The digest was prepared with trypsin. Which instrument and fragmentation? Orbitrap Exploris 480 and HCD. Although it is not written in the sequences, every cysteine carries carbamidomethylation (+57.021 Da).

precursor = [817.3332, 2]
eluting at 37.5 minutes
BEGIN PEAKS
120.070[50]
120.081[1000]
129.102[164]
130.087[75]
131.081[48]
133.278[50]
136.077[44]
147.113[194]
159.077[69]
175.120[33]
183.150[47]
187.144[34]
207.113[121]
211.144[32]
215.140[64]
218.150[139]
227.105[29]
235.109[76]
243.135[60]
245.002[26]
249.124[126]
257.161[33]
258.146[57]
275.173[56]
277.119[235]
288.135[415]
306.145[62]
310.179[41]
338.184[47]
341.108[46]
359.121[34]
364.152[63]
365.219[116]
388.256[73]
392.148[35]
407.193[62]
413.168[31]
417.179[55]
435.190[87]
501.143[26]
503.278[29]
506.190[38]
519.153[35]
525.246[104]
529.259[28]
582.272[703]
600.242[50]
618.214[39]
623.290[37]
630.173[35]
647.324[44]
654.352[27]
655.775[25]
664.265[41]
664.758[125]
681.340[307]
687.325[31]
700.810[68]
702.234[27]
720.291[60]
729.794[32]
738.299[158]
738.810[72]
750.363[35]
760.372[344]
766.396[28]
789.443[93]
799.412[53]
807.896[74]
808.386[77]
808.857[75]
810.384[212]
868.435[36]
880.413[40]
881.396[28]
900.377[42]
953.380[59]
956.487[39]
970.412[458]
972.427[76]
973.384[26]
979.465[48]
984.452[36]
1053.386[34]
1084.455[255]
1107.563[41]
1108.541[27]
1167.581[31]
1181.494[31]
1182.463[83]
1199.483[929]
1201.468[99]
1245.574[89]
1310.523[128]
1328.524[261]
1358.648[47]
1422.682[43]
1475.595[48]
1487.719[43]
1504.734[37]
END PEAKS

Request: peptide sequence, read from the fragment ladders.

Precursor m/z 817.3332, charge 2+, neutral mass 1632.652 Da.

y series, read from the C-terminus, beginning at water plus a proton (19.018):
y1 147.113: +128.095 = K
y2 218.150: +71.037 = A
y3 365.219: +147.069 = F
y4 525.246: +160.027 = C(+57.02)
y5 582.272: +57.026 = G
y6 681.340: +99.068 = V
y7 810.384: +129.044 = E
y8 970.412: +160.028 = C(+57.02)
y9 1084.455: +114.043 = N
y10 1199.483: +115.028 = perhaps D
y11 1328.524: +129.041 = E
y12 1475.595: +147.071 = F
The last y ion falls 158.06 short of MH+, which corresponds to a gap (could be A + S, or G + T, in either order)

b series | from N-terminus | start H+ (1.007):
b2 159.077: +158.070 = a gap (could be A + S, or G + T, in either order)
b3 306.145: +147.068 = F
b4 435.190: +129.045 = E
b6 664.265: +229.075 = a gap (could be D + N, in either order)

Result: [158.070]FE[115.028]NCEVGCFAK, incomplete where a mass is shown.

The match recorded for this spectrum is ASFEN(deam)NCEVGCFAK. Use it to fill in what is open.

The gap of 158.070 is AS, calculated 158.069.
The gap of 115.028 is N(deam), calculated 115.027.
Its calculated mass is 1632.655 Da, and the precursor gives 1632.652.

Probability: 0.95
What each peak is: 120.081 Imm-F | 129.102 y(1)-18 | 130.087 y(1)-17 | 131.081 a(2) | 147.113 y(1) | 159.077 b(2) | 207.113 int(SF-28) | 218.150 y(2) | 235.109 int(SF) | 249.124 int(FE-28) | 277.119 int(FE) | 288.135 b(3)-18 | 306.145 b(3) | 341.108 int(EN(deam)N-18) | 359.121 int(EN(deam)N) | 364.152 int(SFE) | 365.219 y(3) | 392.148 int(FEN(deam)) | 407.193 a(4) | 417.179 b(4)-18 | 435.190 b(4) | 506.190 int(FEN(deam)N) | 519.153 int(EN(deam)NC) | 525.246 y(4) | 582.272 y(5) | 600.242 y(10)^2 | 664.265 b(6) | 681.340 y(6) | 729.794 y(12)-17^2 | 738.299 y(12)^2 | 810.384 y(7) | 953.380 y(8)-17 | 970.412 y(8) | 1084.455 y(9) | 1182.463 y(10)-17 | 1199.483 y(10) | 1310.523 y(11)-18 | 1328.524 y(11) | 1475.595 y(12)